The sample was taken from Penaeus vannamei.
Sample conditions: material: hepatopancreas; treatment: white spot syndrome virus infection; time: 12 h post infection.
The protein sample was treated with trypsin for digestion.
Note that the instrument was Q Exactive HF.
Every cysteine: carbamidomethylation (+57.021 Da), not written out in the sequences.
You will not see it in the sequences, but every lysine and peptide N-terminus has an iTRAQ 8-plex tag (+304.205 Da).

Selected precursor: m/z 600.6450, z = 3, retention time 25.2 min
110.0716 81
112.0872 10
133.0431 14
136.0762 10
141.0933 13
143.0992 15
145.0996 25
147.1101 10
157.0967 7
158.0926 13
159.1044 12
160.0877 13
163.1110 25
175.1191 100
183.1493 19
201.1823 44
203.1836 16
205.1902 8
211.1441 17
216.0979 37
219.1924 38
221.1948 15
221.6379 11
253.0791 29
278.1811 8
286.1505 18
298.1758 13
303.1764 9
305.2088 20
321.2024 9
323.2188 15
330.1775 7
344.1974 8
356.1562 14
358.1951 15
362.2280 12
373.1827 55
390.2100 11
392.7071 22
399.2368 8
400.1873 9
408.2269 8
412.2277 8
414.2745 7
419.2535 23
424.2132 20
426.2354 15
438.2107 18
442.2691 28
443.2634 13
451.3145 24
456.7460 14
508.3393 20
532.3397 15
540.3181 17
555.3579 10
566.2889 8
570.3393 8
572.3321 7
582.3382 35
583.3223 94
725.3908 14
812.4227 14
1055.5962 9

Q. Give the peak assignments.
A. 451.31 (y1), 508.34 (y2), 725.39 (y4), 812.42 (y5), 442.27 (b1), 221.64 (b1^2+), 555.36 (b2), 278.18 (b2^2+), 358.20 (b3^2+), 438.21 (b4^2+), 414.27 (a1), 110.07 (immonium H), 133.04 (immonium C(cam))

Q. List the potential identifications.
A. HLCCLSGCGK (almost certain)

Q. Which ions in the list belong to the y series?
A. y1, y2, y4 and y5.

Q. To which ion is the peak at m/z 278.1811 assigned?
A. The ion observed at m/z 278.1811 is b2^2+. It represents the first 2 residues (HL), charge 2+.

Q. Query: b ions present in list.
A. b1, b2, b3 and b4.